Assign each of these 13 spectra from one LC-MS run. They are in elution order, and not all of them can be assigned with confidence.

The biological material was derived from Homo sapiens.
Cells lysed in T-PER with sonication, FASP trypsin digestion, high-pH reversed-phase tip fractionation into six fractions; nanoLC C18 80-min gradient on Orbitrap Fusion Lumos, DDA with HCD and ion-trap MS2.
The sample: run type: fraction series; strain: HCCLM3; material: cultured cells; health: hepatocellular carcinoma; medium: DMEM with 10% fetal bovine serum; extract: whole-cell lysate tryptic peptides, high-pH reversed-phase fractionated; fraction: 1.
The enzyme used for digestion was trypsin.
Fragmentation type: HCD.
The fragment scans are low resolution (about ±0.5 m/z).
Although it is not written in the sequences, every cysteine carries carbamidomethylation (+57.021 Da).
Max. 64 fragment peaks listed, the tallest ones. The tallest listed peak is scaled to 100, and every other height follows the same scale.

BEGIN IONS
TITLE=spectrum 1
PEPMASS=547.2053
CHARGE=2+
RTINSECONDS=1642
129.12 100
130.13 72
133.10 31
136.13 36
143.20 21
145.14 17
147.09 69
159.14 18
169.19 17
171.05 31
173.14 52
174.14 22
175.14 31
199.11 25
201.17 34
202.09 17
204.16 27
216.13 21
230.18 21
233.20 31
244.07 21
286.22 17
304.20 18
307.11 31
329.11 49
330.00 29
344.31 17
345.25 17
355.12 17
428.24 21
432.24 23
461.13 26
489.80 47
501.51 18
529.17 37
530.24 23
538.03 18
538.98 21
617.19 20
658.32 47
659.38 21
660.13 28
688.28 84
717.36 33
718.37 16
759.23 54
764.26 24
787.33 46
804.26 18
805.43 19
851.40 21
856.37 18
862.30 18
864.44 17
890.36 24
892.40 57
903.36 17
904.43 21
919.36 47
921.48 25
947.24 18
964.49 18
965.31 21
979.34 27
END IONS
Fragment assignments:
147.09	y1+ +K
307.11	y2+ +C
717.36	y5+ +CE(+21.98)V
864.44	y6+ +F
921.48	y7+ +G
489.80	y8++ +G
173.14	b2+ +DG
230.18	b3+ +G
688.28	b6+ +FCE(+21.98)
787.33	b7+ +V
947.24	b8+ +C
129.12	y1-H2O+
903.36	y7-H2O+
904.43	y7-NH3+
145.14	a2+
718.37	y5+ M+1
Sequence: DGGFCEVCK and a sodium ion in place of a proton (+21.982 Da), position not fixed by the fragments
Conf.: highly likely, 90%
Protein's organism: Homo sapiens

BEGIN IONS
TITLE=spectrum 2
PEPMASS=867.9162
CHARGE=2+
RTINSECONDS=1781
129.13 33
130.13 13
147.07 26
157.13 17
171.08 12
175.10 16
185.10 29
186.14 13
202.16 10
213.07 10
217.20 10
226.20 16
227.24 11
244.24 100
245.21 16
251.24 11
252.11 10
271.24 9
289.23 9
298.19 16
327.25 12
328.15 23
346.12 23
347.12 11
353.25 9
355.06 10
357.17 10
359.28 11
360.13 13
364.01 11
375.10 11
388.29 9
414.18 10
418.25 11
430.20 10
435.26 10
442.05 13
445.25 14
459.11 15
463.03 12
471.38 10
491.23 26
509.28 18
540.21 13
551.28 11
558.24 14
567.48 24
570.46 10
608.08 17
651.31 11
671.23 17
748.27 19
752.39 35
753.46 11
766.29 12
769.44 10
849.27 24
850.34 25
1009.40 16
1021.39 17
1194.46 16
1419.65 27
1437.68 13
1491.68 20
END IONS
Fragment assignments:
147.07	y1+ +K
244.24	y2+ +P
359.28	y3+ +D
1437.68	y13+
185.10	b2+ +AL
298.19	b3+ +L
748.27	b7+
1021.39	b10+ +SGE
1491.68	b14+
129.13	y1-H2O+
226.20	y2-H2O+
157.13	a2+
Sequence: ALLANQDSGEVQQDPK with a sodium ion in place of a proton (+21.982 Da); the site is not settled
Conf.: about even, 40%
Close rivals: none of these (about even, 60%)

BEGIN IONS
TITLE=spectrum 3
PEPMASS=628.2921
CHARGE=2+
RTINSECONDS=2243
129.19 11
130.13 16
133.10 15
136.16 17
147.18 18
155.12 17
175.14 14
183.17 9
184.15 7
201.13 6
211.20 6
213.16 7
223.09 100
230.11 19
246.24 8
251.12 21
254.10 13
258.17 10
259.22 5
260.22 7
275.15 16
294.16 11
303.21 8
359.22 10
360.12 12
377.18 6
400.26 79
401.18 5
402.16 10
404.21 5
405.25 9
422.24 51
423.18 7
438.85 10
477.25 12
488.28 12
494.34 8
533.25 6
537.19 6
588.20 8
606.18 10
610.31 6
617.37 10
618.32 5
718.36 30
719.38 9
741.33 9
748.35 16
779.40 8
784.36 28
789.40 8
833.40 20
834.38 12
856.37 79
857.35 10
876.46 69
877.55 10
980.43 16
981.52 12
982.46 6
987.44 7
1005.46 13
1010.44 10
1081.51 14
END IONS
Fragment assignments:
147.18	y1+ +K
246.24	y2+ +V
303.21	y3+ +G
400.26	y4+ +P
537.19	y5+ +D(+21.98)
779.40	y7+ +LE
876.46	y8+ +P
438.85	y8++
1005.46	y9+ +E
251.12	b2+ +SY
477.25	b4+ +EP
856.37	b7+ +LED(+21.98)
1010.44	b9+ +PG
129.19	y1-H2O+
130.13	y1-NH3+
260.22	y5-H2O++
987.44	y9-H2O+
494.34	y9-H2O++
223.09	a2+
1081.51	a10+
136.16	imm(Y)
401.18	y4+ M+1
857.35	b7+ M+1
877.55	y8+ M+1
Sequence: SYEPLEDPGVK, carrying a sodium ion in place of a proton (+21.982 Da) at an undetermined site
Conf.: highly likely, 90%
Protein's organism: Homo sapiens

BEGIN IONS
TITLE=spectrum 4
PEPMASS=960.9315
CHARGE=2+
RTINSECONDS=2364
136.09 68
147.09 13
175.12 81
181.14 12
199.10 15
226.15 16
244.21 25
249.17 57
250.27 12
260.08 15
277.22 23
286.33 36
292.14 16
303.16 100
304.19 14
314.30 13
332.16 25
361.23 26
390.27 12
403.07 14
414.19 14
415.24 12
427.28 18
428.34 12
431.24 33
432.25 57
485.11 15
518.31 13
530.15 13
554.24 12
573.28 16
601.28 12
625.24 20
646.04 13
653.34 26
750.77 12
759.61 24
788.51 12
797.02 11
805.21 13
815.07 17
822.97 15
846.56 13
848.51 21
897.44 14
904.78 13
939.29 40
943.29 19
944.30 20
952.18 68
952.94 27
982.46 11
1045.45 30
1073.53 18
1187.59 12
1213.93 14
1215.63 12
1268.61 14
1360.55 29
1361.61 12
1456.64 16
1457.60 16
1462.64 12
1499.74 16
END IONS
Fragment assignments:
175.12	y1+ +R
303.16	y2+ +Q
432.25	y3+ +E
848.51	y7+
1268.61	y10+ +YQE
822.97	y13++ +QPE(+21.98)
277.22	b2+ +LY
653.34	b5+ +QPE(+21.98)
944.30	b7+ +YQ
1073.53	b8+ +E
1360.55	b11+ +VST
414.19	y3-H2O+
249.17	a2+
625.24	a5+
1045.45	a8+
952.18	prec-H2O++
136.09	imm(Y)
1361.61	b11+ M+1
Sequence: LYQPEYQEVSTEEQR with a sodium ion in place of a proton (+21.982 Da); the site is not settled
Conf.: highly likely, 90%
Protein's organism: Homo sapiens

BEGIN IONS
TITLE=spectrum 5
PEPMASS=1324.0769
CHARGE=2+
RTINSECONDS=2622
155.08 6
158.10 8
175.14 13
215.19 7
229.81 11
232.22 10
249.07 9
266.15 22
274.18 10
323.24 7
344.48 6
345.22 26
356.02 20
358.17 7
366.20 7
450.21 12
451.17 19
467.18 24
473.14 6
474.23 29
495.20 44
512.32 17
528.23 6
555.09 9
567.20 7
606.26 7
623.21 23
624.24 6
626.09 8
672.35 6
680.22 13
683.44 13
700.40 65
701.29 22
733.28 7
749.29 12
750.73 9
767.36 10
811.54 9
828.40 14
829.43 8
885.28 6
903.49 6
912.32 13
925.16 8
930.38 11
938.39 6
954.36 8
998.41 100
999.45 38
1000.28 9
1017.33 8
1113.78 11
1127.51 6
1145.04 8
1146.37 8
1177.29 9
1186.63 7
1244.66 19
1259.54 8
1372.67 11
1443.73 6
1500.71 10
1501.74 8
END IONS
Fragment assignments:
175.14	y1+ +R
232.22	y2+ +G
345.22	y3+ +I
474.23	y4+ +E
700.40	y6+ +PE
828.40	y7+ +Q
998.41	y9+ +GI
1244.66	y11+ +MN(+0.98)
1372.67	y12+ +Q
1443.73	y13+ +A
1500.71	y14+ +G
1145.04	y21++
358.17	b3+ +DNQ
495.20	b4+ +H
623.21	b5+ +Q
680.22	b6+ +G
767.36	b7+ +S
930.38	b8+ +Y
1017.33	b9+ +S
1146.37	b10+ +E
158.10	y1-NH3+
215.19	y2-NH3+
683.44	y6-NH3+
606.26	b5-NH3+
749.29	b7-H2O+
912.32	b8-H2O+
1186.63	b11-NH3+
467.18	a4+
624.24	b5+ M+1
701.29	y6+ M+1
829.43	y7+ M+1
999.45	y9+ M+1
1501.74	y14+ M+1
Sequence: DNQHQGSYSEGAQMN(+0.98)GIQPEEIGR selected as M+1
Conf.: highly likely, 90%
PTMs: deamidation on N15
Protein's organism: Homo sapiens
Stretches of unproven order: D1-Q3, M14-N15, G16-I17, P19-E20

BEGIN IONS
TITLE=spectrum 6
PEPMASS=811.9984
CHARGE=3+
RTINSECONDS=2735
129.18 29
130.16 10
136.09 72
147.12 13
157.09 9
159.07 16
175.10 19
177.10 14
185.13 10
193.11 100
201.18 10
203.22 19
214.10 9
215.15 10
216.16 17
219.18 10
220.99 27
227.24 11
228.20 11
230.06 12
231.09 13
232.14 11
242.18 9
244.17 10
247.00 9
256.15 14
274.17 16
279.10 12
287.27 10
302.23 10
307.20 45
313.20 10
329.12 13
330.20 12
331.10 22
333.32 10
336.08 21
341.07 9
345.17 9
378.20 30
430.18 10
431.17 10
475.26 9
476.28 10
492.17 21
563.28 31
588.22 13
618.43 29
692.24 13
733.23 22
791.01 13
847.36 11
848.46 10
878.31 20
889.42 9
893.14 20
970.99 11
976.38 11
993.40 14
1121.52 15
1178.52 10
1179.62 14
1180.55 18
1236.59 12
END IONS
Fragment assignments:
147.12	y1+ +K
307.20	y2+ +C
378.20	y3+ +A
492.17	y4+ +N
563.28	y5+ +A
692.24	y6+ +E
878.31	y7+ +W
993.40	y8+ +D
1121.52	y9+ +K
1236.59	y10+ +D
791.01	y14++
893.14	y16++ +GF
970.99	y18++ +GV
220.99	b2+ +GY
336.08	b3+ +D
976.38	y8-NH3+
193.11	a2+
136.09	imm(Y)
159.07	imm(W)
Sequence: GYDSAGVGFDGGN(+0.98)DKDWEANACK
Conf.: highly likely, 95%
PTMs: deamidation on N13
Precursor mass error: -3.4 ppm
Protein's organism: Homo sapiens
Stretches of unproven order: G1-Y2, S4-A5, G6-V7, G8-F9, D10-N13

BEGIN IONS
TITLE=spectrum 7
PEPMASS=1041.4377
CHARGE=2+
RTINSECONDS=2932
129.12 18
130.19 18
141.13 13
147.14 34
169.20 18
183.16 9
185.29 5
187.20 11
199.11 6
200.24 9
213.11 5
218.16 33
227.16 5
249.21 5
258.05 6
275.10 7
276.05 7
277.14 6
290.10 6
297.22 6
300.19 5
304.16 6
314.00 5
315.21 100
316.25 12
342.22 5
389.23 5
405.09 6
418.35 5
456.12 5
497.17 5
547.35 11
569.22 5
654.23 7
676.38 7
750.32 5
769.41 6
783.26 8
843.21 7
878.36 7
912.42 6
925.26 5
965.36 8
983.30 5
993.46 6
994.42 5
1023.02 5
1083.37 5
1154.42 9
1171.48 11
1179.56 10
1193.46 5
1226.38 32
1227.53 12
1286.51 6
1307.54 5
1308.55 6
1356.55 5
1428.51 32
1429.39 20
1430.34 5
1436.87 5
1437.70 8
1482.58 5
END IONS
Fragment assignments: no ion series assigned
Sequence: unassigned

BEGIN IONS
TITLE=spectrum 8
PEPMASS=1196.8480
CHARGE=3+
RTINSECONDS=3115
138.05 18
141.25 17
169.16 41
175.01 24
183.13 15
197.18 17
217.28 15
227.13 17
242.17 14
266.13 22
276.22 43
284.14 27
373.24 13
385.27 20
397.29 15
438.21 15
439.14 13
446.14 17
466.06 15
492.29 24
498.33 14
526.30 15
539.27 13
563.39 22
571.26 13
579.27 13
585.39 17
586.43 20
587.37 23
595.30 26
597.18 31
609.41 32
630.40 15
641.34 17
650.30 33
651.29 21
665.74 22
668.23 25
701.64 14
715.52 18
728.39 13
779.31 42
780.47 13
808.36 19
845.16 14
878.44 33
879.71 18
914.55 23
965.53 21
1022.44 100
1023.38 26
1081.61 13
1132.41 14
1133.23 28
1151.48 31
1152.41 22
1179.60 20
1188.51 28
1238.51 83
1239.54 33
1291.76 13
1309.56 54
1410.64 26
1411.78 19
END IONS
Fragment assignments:
175.01	y1+ +R
276.22	y2+ +T
492.29	y4+ +SE
563.39	y5+ +A
650.30	y6+ +S
779.31	y7+ +E
878.44	y8+ +V
965.53	y9+ +S
1022.44	y10+ +G
1151.48	y11+ +E
1238.51	y12+ +S
1309.56	y13+ +A
1410.64	y14+ +T
780.47	y7+ M+1
1023.38	y10+ M+1
1152.41	y11+ M+1
1239.54	y12+ M+1
1411.78	y14+ M+1
Sequence: SM(+15.99)PVSLEDSGEPTSCPATDAETASEGSVESASETR selected as M+1
Conf.: more likely than not, 65%
Close rivals: SMPVSLEDSGEPTSCP(+15.99)ATDAETASEGSVESASETR selected as M+1 (less likely, 15%); SMPVSLEDSGEP(+15.99)TSCPATDAETASEGSVESASETR selected as M+1 (less likely, 10%)
Protein's organism: Homo sapiens

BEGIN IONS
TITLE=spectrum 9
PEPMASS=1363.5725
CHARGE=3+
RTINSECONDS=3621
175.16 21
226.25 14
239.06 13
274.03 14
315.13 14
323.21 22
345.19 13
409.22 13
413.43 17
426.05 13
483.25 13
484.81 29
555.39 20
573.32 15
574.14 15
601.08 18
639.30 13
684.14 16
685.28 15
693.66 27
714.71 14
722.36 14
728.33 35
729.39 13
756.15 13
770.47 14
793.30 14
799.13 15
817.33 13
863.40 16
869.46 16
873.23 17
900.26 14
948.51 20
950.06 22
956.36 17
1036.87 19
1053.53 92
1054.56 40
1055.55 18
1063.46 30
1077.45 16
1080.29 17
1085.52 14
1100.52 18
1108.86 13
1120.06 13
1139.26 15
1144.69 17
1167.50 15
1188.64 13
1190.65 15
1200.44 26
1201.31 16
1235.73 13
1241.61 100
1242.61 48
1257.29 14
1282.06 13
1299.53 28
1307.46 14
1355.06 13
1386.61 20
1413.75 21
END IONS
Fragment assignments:
175.16	y1+ +R
226.25	y3++ +LY
728.33	y5+ +YN
956.36	y7+ +ID
1053.53	y8+ +P
1413.75	y11+ +CSI
239.06	b2+ +HT
483.25	b4+ +ED
639.30	b5+ +R
1085.52	b9+
1200.44	b10+ +D
1299.53	b11+ +V
714.71	b12++ +E
1188.64	b21++
729.39	y5+ M+1
1054.56	y8+ M+1
1201.31	b10+ M+1
Sequence: HTEDREEGMDVEEGEMGDEEAPTTCSIPIDYNLYR selected as M+1
Conf.: highly likely, 90%
PTMs: only the fixed ones
Protein's organism: Homo sapiens
Stretches of unproven order: H1-T2, E3-D4, E6-M9, E13-A21, P22-T24, C25-I27, I29-D30, Y31-N32, L33-Y34

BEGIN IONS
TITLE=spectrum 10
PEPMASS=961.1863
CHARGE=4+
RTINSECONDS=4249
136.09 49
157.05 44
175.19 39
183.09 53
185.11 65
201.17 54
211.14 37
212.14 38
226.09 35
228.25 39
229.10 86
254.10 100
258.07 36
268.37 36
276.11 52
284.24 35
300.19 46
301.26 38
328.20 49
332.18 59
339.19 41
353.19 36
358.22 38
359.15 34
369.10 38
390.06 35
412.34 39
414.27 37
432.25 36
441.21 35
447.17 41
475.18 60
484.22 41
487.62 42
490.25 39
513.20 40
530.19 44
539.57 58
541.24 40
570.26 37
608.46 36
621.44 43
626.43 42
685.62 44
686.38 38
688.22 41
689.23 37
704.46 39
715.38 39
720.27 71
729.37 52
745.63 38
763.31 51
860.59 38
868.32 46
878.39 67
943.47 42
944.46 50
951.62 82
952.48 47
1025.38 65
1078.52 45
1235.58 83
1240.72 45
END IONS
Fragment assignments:
447.17	y4+
878.39	y8+
1025.38	y9+ +F
1235.58	y11+ +PL
570.26	b5+
490.25	b10++
1078.52	b11+ +V
621.44	b12++ +Y
729.37	b14++ +ES
951.62	b18++
332.18	y3+ or b3+
136.09	imm(Y)
Sequence: AFITHAGSHGVYESICNGVPM(+15.99)VMMPLFGDQMDNAK selected as M+1
Conf.: less likely, 30%
Close rivals: AFITHAGSHGVYESICNGVPMVM(+15.99)MPLFGDQMDNAK selected as M+1 (less likely, 30%); AFITHAGSHGVYESICNGVPMVMM(+15.99)PLFGDQMDNAK selected as M+1 (less likely, 25%)

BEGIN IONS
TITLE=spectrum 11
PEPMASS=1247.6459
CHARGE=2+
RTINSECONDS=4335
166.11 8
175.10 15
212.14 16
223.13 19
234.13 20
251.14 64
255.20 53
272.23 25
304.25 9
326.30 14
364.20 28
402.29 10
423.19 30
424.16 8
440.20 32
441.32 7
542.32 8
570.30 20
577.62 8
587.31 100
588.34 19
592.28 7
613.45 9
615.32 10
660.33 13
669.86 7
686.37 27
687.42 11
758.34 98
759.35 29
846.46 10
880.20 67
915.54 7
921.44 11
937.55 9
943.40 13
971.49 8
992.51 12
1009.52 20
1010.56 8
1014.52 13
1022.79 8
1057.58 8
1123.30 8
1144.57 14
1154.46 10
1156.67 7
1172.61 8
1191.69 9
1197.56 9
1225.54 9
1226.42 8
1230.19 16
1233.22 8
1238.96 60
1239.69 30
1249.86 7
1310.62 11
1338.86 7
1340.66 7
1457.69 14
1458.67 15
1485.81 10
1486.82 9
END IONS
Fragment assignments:
175.10	y1+ +R
272.23	y2+ +P
440.20	y4+ +PA
587.31	y5+ +F
1009.52	y9+
1156.67	y10+ +F
1340.66	y12+ +AL
937.55	y17++
251.14	b2+ +LH
364.20	b3+ +L
758.34	b7+
943.40	b9+ +AN
1154.46	b11+ +PN
1225.54	b12+ +A
613.45	b12++
669.86	b13++ +L
1485.81	b14+ +F
570.30	y5-NH3+
992.51	y9-NH3+
234.13	b2-NH3+
223.13	a2+
915.54	a9+
1197.56	a12+
1310.62	a13+
1457.69	a14+
423.19	y4-NH3+ or a4+
1238.96	prec-H2O++
441.32	y4+ M+1
588.34	y5+ M+1
759.35	b7+ M+1
1010.56	y9+ M+1
1226.42	b12+ M+1
1486.82	b14+ M+1
Sequence: LHLSGIDANPNALFPPVEFPAPR and a sodium ion in place of a proton (+21.982 Da), position not fixed by the fragments
Conf.: highly likely, 90%
Protein's organism: Homo sapiens

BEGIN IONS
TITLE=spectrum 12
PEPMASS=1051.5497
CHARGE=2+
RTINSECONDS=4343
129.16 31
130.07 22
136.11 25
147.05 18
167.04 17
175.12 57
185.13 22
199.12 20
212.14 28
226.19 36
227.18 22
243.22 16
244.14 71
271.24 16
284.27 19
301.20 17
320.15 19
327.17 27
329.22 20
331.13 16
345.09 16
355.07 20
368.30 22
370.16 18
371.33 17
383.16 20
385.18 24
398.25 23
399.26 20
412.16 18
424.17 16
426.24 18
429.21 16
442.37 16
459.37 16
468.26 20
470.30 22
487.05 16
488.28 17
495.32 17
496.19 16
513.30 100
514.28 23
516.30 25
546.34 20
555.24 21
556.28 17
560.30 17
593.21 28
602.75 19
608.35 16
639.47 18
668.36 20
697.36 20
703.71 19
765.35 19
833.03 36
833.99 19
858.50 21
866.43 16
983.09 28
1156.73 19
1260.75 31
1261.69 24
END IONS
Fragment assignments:
147.05	y1+ +K
244.14	y2+ +P
470.30	y4+ +PE
593.21	b6+
866.43	b8+ +CL
129.16	y1-H2O+
226.19	y2-H2O+
Sequence: ADVIHGCLHSIMALLPEPK selected as M+1
Conf.: about even, 45%
Close rivals: none of these (about even, 55%)

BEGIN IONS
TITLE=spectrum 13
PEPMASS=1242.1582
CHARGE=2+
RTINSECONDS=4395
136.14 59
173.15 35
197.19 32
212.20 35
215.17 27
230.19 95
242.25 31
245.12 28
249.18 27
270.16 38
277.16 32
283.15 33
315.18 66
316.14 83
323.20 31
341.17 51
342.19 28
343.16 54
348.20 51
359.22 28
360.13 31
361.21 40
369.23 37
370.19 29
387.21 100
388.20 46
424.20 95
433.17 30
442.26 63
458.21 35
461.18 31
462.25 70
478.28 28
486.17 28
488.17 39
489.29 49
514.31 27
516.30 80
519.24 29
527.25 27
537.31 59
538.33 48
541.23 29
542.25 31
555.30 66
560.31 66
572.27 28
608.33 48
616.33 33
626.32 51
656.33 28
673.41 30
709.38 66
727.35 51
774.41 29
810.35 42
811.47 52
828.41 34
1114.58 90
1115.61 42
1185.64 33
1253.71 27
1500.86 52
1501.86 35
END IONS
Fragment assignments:
489.29	y4+
560.31	y5+ +A
673.41	y6+ +I
774.41	y7+ +T
1114.58	y11+
1185.64	y12+ +A
1500.86	y15+ +PFA
173.15	b2+ +TA
230.19	b3+ +G
343.16	b4+ +I
656.33	y6-NH3+
488.17	b5-H2O+
616.33	b7-H2O+
315.18	a4+
478.28	a5+
136.14	imm(Y)
1115.61	y11+ M+1
1501.86	y15+ M+1
Sequence: TAGIYGASYVPFAAPATATIATLQK
Conf.: highly likely, 90%
PTMs: none
Precursor mass error: -3.6 ppm
Protein's organism: Homo sapiens
Stretches of unproven order: T1-A2, Y5-V10, P11-A13, P15-A18, T22-K25